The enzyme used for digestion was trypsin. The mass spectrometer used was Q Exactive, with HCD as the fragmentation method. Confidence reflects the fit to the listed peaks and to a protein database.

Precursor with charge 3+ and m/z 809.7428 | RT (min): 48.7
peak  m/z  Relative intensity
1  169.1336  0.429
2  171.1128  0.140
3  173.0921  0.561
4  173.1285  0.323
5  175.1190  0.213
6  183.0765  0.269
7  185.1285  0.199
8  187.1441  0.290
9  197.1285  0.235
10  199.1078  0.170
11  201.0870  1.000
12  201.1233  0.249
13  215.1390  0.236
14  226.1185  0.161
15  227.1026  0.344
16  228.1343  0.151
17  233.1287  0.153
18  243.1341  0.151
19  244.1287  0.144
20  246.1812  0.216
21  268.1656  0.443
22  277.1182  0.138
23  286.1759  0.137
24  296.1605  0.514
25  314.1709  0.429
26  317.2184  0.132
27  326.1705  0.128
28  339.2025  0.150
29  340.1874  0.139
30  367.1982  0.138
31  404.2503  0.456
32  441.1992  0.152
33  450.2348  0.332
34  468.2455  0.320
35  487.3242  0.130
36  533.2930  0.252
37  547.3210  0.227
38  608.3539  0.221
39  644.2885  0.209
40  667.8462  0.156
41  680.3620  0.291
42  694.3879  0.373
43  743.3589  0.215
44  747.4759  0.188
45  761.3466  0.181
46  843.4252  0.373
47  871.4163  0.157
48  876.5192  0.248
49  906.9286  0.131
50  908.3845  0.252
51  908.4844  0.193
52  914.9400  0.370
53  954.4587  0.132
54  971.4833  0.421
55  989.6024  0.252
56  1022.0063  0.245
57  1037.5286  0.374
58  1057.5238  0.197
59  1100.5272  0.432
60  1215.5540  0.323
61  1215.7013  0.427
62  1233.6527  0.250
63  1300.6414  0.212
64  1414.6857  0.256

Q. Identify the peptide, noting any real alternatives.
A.
  EALATIGNDKNSLEQYFESAVK (near certain)

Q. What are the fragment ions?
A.
  201.09 b2
  173.09 a2
  296.16 b3-H2O
  404.25 y4
  1100.53 y9
  314.17 b3
  971.48 y8
  843.43 y7
  914.94 y16^2
  173.13 int(SL-CO)
  468.25 b5-H2O
  680.36 y6
  187.14 int(TI-CO)
  183.08 b2-H2O
  1414.69 y12
  533.29 y5
  201.12 int(SL)
  1022.01 y18^2
  215.14 int(TI)
  197.13 int(TI-H2O)
  246.18 y2
  1300.64 y11
  185.13 int(AL)
  1057.52 y19^2
  243.13 int(LE)
  244.13 int(DK)
  171.11 int(IG)
  367.20 b4-H2O
  277.12 int(FE)
  286.18 a3
  954.46 y8-NH3
  317.22 y3

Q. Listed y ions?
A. y2, y3, y4, y5, y6, y7, y8, y9, y11, y12, y16, y18 and y19.

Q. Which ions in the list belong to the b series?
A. b2 and b3.